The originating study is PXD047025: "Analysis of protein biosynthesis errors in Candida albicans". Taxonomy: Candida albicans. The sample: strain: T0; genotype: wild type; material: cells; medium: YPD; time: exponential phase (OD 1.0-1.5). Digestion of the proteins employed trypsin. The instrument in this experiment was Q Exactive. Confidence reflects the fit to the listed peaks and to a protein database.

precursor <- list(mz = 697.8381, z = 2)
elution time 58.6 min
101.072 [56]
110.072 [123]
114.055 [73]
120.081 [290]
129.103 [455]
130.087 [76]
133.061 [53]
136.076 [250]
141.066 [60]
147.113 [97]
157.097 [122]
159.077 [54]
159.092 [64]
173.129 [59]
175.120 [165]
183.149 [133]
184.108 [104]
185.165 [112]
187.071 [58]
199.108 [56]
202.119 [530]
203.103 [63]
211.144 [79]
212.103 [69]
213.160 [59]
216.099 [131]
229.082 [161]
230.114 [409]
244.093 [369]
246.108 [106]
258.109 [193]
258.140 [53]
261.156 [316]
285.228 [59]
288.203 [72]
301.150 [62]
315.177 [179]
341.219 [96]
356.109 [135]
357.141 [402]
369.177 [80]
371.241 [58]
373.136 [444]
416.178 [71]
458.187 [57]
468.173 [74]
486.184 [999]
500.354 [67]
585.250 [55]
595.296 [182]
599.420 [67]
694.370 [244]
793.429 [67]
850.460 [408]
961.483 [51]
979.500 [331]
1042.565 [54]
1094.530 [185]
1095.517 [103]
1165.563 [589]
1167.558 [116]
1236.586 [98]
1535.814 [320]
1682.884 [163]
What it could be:
1) (cam)-TAADEGVVSFWR: 75%
Identified fragments: 175.120 y1+ | 595.296 y4+ | 694.370 y5+ | 793.429 y6+ | 850.460 y7+ | 979.500 y8+ | 1094.530 y9+ | 1165.563 y10+ | 1236.586 y11+ | 159.077 b1+ | 230.114 b2+ | 301.150 b3+ | 416.178 b4+ | 961.483 y8-H2O+ | 212.103 b2-H2O+ | 202.119 a2+ | 258.109 int. AAD | 373.136 int. ADEG | 120.081 imm F | 159.092 imm W